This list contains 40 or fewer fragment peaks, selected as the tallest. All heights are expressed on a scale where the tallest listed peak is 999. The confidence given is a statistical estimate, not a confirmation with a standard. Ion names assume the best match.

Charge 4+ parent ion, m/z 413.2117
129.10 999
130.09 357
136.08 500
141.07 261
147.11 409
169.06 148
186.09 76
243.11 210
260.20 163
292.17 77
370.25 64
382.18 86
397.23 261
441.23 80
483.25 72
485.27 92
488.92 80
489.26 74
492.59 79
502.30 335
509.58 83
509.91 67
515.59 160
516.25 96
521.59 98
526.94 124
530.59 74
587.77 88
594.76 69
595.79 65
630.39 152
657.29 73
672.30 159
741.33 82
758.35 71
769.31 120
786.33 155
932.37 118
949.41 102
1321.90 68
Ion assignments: y1 = 147.11, y2 = 260.20, y4 = 502.30, y5 = 630.39, y6(2+) = 397.23, y11(3+) = 488.92, y12(3+) = 526.94, b2 = 186.09, y1-18 = 129.10, y1-17 = 130.09, y3-18 = 370.25, y4-17 = 485.27, b2-17 = 169.06, internal-NQ = 243.11, internal-YK = 292.17, imm(Y) = 136.08
Suggested sequence: ANQREEEYKNQIK (firm)
PTMs: none
Elemental formula: C69H112N22O25
Mass error: +0.5 ppm
Intensity explained: 63%
Bonds covered: 7 of 12
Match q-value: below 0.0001
Protein match: Eukaryotic translation initiation factor 5B isoform X1 (LOC103506877, A0A3Q0IMY8)
Protein positions: 587-599
Protein's organism: Diaphorina citri
Residues the ladder does not order: Q3-E7, N10-Q11

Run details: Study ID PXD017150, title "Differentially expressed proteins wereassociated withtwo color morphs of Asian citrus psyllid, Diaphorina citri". Derived from Diaphorina citri. Protease: trypsin. Data were collected on Q Exactive.